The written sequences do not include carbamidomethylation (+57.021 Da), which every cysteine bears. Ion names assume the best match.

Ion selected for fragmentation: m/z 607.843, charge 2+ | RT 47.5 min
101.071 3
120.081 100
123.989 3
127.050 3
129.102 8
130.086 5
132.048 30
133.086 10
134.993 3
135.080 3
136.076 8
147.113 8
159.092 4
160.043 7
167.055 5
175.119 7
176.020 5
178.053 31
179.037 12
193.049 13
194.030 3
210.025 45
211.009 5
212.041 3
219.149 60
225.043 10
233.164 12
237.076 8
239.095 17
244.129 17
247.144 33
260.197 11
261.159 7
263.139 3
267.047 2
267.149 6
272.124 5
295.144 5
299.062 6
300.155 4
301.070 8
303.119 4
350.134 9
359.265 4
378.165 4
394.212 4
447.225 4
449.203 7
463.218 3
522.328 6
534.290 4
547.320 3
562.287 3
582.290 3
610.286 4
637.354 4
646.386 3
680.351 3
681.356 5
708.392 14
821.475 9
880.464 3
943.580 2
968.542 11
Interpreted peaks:
- 147.113: y1
- 260.197: y2
- 359.265: y3
- 522.328: y4
- 637.354: y5
- 708.392: y6
- 821.475: y7
- 968.542: y8
- 247.144: b2
- 394.212: b3
- 129.102: y1-H2O
- 130.086: y1-NH3
- 219.149: a2
- 233.164: internal FL-CO
- 261.159: internal FL
- 263.139: internal YV
- 267.149: internal FF-CO
- 295.144: internal FF
- 300.155: internal LAD
- 350.134: internal ADY
- 378.165: internal DYV
- 447.225: internal FLAD
- 449.203: internal ADYV
- 463.218: internal LADY
- 120.081: imm(F)
- 136.076: imm(Y)
Peptide call: VFFLADYVLK [99%]
Modified residues: none; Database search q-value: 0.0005; Residues whose order the peaks leave open: V1-F2

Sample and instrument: The sample analysed here came from Macrostomum lignano. Experimental condition: strain: DV1; material: adhesive footprints. The proteins underwent trypsin digestion. Mass spectrometer: Q Exactive. Fragmentation method: HCD.